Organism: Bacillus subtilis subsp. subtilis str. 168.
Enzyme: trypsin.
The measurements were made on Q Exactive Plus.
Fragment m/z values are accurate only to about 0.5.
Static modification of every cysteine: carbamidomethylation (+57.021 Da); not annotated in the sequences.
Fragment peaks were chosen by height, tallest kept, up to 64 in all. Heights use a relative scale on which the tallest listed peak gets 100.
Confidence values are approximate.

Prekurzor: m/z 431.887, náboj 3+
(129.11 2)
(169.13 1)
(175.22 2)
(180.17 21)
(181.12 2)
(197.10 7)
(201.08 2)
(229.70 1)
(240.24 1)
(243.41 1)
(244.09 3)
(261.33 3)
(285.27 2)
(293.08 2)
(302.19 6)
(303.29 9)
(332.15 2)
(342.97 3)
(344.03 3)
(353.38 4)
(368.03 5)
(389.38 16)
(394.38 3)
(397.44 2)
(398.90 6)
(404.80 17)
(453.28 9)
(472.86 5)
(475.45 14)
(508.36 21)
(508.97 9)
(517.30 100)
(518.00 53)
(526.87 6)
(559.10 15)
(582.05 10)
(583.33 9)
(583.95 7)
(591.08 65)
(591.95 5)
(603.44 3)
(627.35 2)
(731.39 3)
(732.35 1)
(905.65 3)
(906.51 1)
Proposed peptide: LM[Oxidation]AETEKGDRK
Chance of being right: 99%
Lower-ranked matches: none close
Modified residues: oxidation on M2 | Formula: C52H92N16O20S | Calculated mass: 1292.6395 Da | Bonds covered: 5 of 10 | Organism: Bacillus subtilis | Residues the ladder does not order: A3-E6, G8-D9, R10-K11
Explained peaks: 261.33 [b2], 302.19 [y5 2+], 303.29 [y2], 394.38 [y10 3+], 472.86 [y8-H2O 2+], 475.45 [y4], 508.36 [y9-H2O 2+], 517.30 [y9 2+], 582.05 [y10-H2O 2+], 591.08 [y10 2+], 603.44 [y5]